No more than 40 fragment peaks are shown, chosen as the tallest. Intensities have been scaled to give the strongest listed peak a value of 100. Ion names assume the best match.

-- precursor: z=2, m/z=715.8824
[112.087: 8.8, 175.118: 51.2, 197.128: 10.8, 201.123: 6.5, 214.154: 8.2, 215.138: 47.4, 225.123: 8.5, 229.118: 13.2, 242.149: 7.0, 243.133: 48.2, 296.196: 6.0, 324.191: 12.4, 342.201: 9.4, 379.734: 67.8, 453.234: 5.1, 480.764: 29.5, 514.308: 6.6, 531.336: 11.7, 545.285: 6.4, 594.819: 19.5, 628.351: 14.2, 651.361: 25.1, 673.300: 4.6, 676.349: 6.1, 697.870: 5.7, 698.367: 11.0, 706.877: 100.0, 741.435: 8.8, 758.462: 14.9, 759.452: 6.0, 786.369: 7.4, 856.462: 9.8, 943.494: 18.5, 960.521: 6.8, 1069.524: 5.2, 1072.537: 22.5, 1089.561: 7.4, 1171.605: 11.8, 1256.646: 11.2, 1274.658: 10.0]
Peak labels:
* 175.118 = y1
* 531.336 = y4
* 758.462 = y6
* 379.734 = y6²⁺
* 960.521 = y8
* 480.764 = y8²⁺
* 1089.561 = y9
* 545.285 = y9²⁺
* 594.819 = y10²⁺
* 651.361 = y11²⁺
* 243.133 = b2
* 342.201 = b3
* 673.300 = b6
* 1256.646 = b11
* 514.308 = y4-NH3
* 628.351 = y5-NH3
* 741.435 = y6-NH3
* 856.462 = y7-NH3
* 943.494 = y8-NH3
* 1072.537 = y9-NH3
* 1171.605 = y10-NH3
* 225.123 = b2-H2O
* 324.191 = b3-H2O
* 453.234 = b4-H2O
* 215.138 = a2
* 706.877 = prec-H2O²⁺
* 201.123 = SL internal
* 229.118 = VE internal
* 112.087 = immonium R-NH3
Candidates, best first:
#1 Q[+0.9840]LVESDINSLRR, very high
Molecular formula: C59H103N19O22
Precursor mass error: -1.6 ppm
Matched intensity: 88%
Bonds covered: 7 of 11
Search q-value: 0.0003
Precursor neutral mass: 1429.750 Da
Residues whose order the peaks leave open: S5-D6, I7-N8, S9-R11

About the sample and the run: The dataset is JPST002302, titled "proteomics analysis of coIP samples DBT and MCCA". Sample from Mus musculus. Recorded for this sample: treatment: anti-MCCA antibody pull-down. Digest: trypsin. Setup: Q Exactive, HCD.